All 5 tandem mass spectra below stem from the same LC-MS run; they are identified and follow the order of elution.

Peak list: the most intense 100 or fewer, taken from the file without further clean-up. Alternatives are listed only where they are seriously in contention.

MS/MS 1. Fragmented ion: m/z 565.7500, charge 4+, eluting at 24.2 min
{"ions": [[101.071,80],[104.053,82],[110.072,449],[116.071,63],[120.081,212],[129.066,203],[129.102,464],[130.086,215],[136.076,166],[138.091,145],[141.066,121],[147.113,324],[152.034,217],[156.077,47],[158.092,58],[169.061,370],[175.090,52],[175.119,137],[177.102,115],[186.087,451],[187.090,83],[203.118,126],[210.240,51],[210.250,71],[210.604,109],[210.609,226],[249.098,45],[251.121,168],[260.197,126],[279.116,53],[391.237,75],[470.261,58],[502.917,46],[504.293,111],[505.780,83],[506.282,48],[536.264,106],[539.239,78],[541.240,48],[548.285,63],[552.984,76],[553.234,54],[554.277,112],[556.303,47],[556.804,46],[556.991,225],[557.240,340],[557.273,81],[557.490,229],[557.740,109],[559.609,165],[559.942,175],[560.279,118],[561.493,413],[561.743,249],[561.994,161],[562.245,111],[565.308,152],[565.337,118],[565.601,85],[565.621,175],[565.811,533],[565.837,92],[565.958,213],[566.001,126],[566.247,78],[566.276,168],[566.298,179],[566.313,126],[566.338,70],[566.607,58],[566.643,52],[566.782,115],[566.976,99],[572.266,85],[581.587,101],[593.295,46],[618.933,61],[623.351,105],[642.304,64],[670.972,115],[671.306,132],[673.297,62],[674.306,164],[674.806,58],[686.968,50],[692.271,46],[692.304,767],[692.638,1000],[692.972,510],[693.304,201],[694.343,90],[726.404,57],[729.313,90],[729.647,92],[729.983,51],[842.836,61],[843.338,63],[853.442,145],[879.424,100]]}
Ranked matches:
1. GQGFQHEEPSHM[+15.9949]NATSDMLK	99%
Calculated mass: 2258.9685 Da; Error: +1.1 ppm; Explained intensity: 47%; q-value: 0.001
Matched peaks:
m/z 147.113: y1
m/z 260.197: y2
m/z 391.237: y3
m/z 593.295: y5
m/z 694.343: y6
m/z 879.424: y8
m/z 674.306: y12(2+)
m/z 581.587: y15(3+)
m/z 673.297: y17(3+)
m/z 692.304: y18(3+)
m/z 186.087: b2
m/z 129.102: y1-H2O
m/z 130.086: y1-NH3
m/z 642.304: y12-CH4SO(2+)
m/z 169.061: b2-NH3
m/z 158.092: a2
m/z 561.493: precursor-NH3(4+)
m/z 101.071: imm(Q)
m/z 104.053: imm(M)
m/z 110.072: imm(H)
m/z 120.081: imm(F)
m/z 187.090: b2+i
m/z 561.743: precursor-NH3(4+)+i
m/z 561.994: precursor-NH3(4+)+2i
m/z 562.245: precursor-NH3(4+)+3i
m/z 674.806: y12(2+)+i
m/z 692.638: y18(3+)+i
m/z 692.972: y18(3+)+2i
m/z 693.304: y18(3+)+3i

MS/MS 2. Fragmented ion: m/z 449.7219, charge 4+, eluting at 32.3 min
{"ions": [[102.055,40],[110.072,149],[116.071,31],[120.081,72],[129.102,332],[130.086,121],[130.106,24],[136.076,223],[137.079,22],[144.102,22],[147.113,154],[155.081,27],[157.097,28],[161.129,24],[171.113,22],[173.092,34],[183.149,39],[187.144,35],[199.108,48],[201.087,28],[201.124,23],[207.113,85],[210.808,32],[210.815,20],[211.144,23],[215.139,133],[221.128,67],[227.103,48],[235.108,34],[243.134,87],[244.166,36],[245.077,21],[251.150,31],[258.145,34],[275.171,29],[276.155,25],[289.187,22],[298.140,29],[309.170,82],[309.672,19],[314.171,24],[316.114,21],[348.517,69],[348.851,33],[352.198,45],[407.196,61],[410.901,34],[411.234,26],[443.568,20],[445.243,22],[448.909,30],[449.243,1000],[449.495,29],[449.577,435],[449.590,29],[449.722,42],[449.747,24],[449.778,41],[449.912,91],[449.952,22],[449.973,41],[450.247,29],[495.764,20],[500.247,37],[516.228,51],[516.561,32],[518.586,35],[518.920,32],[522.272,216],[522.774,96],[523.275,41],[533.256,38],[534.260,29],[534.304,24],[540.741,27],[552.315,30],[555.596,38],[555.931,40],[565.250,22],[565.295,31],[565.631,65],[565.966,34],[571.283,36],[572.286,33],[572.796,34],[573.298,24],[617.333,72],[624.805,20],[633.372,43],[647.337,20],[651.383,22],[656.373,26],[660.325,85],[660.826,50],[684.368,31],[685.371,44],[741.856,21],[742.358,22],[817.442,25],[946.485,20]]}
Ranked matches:
1. LEAYAEEHHVPIMEK	99%
Calculated mass: 1794.8611 Da; Error: -1.4 ppm; Explained intensity: 32%; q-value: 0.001
Matched peaks:
m/z 147.113: y1
m/z 276.155: y2
m/z 407.196: y3
m/z 617.333: y5
m/z 309.170: y5(2+)
m/z 495.764: y8(2+)
m/z 624.805: y10(2+)
m/z 660.325: y11(2+)
m/z 741.856: y12(2+)
m/z 518.586: y13(3+)
m/z 243.134: b2
m/z 314.171: b3
m/z 540.741: b9(2+)
m/z 129.102: y1-H2O
m/z 130.086: y1-NH3
m/z 258.145: y2-H2O
m/z 215.139: a2
m/z 449.722: precursor(4+)
m/z 102.055: imm(E)
m/z 110.072: imm(H)
m/z 136.076: imm(Y)
m/z 130.106: y1-H2O+i
m/z 137.079: imm(Y)+i
m/z 309.672: y5(2+)+i
m/z 518.920: y13(3+)+i
m/z 660.826: y11(2+)+i
m/z 742.358: y12(2+)+i

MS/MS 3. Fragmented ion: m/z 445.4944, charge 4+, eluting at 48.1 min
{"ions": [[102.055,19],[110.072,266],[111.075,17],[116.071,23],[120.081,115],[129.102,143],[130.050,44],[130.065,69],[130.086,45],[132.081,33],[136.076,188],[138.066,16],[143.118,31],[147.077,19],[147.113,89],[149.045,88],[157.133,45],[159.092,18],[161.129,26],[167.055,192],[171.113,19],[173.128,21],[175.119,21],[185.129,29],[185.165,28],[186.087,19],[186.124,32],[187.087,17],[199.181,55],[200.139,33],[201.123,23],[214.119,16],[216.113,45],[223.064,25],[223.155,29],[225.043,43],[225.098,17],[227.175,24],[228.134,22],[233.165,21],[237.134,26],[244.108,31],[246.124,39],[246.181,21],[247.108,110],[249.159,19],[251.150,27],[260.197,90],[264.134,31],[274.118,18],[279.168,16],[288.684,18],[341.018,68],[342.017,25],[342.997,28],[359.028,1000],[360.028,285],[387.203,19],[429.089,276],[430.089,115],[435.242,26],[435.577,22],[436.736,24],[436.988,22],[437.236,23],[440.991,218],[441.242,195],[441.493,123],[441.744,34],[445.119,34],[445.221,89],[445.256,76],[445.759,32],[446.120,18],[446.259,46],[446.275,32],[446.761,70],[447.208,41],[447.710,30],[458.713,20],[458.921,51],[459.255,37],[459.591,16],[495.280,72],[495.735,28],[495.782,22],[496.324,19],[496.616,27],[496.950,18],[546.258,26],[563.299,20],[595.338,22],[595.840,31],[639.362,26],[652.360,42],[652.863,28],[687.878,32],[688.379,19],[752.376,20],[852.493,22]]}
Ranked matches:
1. QYLANSLHNIEHVLK	99%
Calculated mass: 1777.9475 Da; Error: +0.5 ppm; Explained intensity: 33%; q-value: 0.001
Matched peaks:
m/z 147.113: y1
m/z 260.197: y2
m/z 496.324: y4
m/z 852.493: y7
m/z 495.280: y8(2+)
m/z 595.338: y10(2+)
m/z 652.360: y11(2+)
m/z 435.242: y11(3+)
m/z 687.878: y12(2+)
m/z 458.921: y12(3+)
m/z 496.616: y13(3+)
m/z 129.102: y1-H2O
m/z 130.086: y1-NH3
m/z 274.118: b2-H2O
m/z 387.203: b3-H2O
m/z 264.134: a2
m/z 440.991: precursor-H2O(4+)
m/z 441.242: precursor-NH3(4+)
m/z 102.055: imm(E)
m/z 110.072: imm(H)
m/z 136.076: imm(Y)
m/z 111.075: imm(H)+i
m/z 435.577: y11(3+)+i
m/z 441.493: precursor-NH3(4+)+i
m/z 441.744: precursor-NH3(4+)+2i
m/z 459.255: y12(3+)+i
m/z 459.591: y12(3+)+2i
m/z 495.782: y8(2+)+i
m/z 496.950: y13(3+)+i
m/z 595.840: y10(2+)+i
m/z 652.863: y11(2+)+i
m/z 688.379: y12(2+)+i

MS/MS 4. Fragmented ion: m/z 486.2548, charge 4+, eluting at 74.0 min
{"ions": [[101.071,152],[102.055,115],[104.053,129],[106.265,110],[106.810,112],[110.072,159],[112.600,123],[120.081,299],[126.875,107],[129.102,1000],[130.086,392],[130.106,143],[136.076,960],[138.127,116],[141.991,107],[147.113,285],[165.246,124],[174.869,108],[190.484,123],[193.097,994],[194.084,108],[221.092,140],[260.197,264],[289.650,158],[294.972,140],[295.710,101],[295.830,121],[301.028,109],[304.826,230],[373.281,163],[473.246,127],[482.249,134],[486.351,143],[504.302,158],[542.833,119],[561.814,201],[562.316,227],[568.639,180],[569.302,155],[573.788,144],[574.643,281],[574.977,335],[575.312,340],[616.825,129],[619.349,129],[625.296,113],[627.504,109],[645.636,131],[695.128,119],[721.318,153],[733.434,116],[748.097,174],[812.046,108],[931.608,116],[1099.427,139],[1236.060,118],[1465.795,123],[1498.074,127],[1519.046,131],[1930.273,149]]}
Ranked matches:
1. GYKQEDVDKFLDMIIK	99%
Calculated mass: 1940.9918 Da; Error: -0.9 ppm; Explained intensity: 59%; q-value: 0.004
Matched peaks:
m/z 147.113: y1
m/z 260.197: y2
m/z 373.281: y3
m/z 619.349: y5
m/z 504.302: y8(2+)
m/z 561.814: y9(2+)
m/z 574.643: y14(3+)
m/z 221.092: b2
m/z 721.318: b6
m/z 129.102: y1-H2O
m/z 130.086: y1-NH3
m/z 193.097: a2
m/z 473.246: int LDMI
m/z 101.071: imm(Q)
m/z 102.055: imm(E)
m/z 104.053: imm(M)
m/z 120.081: imm(F)
m/z 136.076: imm(Y)
m/z 130.106: y1-H2O+i
m/z 562.316: y9(2+)+i
m/z 574.977: y14(3+)+i
m/z 575.312: y14(3+)+2i

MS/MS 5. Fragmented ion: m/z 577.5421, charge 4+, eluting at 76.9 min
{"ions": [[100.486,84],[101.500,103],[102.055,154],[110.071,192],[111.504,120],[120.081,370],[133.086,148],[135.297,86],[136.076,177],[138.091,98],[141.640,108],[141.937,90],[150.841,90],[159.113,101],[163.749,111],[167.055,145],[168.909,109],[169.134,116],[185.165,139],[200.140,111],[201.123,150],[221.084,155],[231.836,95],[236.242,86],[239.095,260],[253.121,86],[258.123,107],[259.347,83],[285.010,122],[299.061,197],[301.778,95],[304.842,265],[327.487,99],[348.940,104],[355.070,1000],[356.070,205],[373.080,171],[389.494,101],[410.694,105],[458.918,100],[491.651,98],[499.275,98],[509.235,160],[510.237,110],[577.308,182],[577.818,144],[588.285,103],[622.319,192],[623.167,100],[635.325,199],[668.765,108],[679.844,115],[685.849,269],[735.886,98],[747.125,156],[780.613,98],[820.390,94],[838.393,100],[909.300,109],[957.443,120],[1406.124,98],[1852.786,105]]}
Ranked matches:
1. HEEILESVTSLLADEDTLHR	90%
Calculated mass: 2306.1390 Da; Error: +0.1 ppm; Explained intensity: 17%; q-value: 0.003
Matched peaks:
m/z 635.325: y11(2+)
m/z 685.849: y12(2+)
m/z 509.235: b4
m/z 622.319: b5
m/z 838.393: b7
m/z 820.390: b7-H2O
m/z 410.694: b7-H2O(2+)
m/z 102.055: imm(E)
m/z 110.071: imm(H)
m/z 510.237: b4+i

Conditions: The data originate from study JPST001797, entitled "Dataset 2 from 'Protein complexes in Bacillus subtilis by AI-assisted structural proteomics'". Sample organism: Bacillus subtilis subsp. subtilis str. 168. Whole-cell crosslinking mass spectrometry maps protein-protein interactions in Bacillus subtilis. Cells were crosslinked in suspension with the cleavable crosslinker DSSO, lysed, and this dataset covers the cell debris (insoluble) proteome, digested, enriched and fractionated by strong cation exchange and peptide size exclusion chromatography. Interactions were used to validate AlphaFold-Multimer structural models. Recorded for this sample: strain: 168; material: cell debris (insoluble fraction); treatment: in-cell crosslinking with DSSO; fraction: SCX 13. The digesting enzyme was trypsin. Run on Q Exactive HF.